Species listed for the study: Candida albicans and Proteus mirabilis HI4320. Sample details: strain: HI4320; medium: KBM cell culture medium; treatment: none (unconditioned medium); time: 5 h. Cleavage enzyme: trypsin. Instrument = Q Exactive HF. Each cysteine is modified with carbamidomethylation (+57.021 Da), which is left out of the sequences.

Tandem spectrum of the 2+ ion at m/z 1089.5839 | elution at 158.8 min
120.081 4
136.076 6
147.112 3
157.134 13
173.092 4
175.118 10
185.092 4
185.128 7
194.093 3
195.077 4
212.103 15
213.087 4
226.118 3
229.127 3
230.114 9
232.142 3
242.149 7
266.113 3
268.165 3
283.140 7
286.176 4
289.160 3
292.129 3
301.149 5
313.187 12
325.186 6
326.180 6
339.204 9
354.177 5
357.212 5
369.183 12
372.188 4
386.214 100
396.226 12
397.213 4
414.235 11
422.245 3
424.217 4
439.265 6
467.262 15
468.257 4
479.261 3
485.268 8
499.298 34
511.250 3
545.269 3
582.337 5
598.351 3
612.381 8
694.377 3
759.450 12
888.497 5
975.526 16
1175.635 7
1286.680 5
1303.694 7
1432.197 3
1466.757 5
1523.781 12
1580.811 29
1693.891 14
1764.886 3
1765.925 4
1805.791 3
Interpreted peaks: {"y4": 386.214, "y5": 499.298, "y15": 1580.811, "y9": 975.526, "internal PGG": 212.103, "b5-H2O": 467.262, "y16": 1693.891, "a2": 157.134, "b4-H2O": 396.226, "b3": 313.187, "y7": 759.450, "y4-NH3": 369.183, "y14": 1523.781, "b4": 414.235, "y1": 175.118, "internal QT": 230.114, "b5": 485.268, "y6": 612.381, "y11": 1175.635, "b2": 185.128, "y12": 1303.694, "internal QTA-H2O": 283.140, "internal IQ": 242.149, "Y immonium": 136.076, "internal LPGG": 325.186, "internal QTA": 301.149, "y12-NH3": 1286.680, "y13": 1466.757, "y8": 888.497, "internal TA": 173.092, "F immonium": 120.081, "internal TAL": 286.176, "b4-NH3": 397.213, "y3": 289.160, "b6": 598.351, "b8-H2O": 694.377, "internal YQ": 292.129, "internal LPG": 268.165, "y2": 232.142}
Plausible peptides:
* AIQTALGGYQSISEFILPGGR - very high
Chemical formula: C98H156N26O30
Calculated mass: 2177.1481 Da
Precursor error: +2.4 ppm
From protein: Glutamate-pyruvate aminotransferase AlaA (PMI1765, B4EZD3)
Position in protein: 285-305
Protein's organism: Proteus mirabilis
Observed mass: 2177.153 Da
Cleavage: one end was not made by the enzyme
Order taken from the database: A1-I2, S11-I12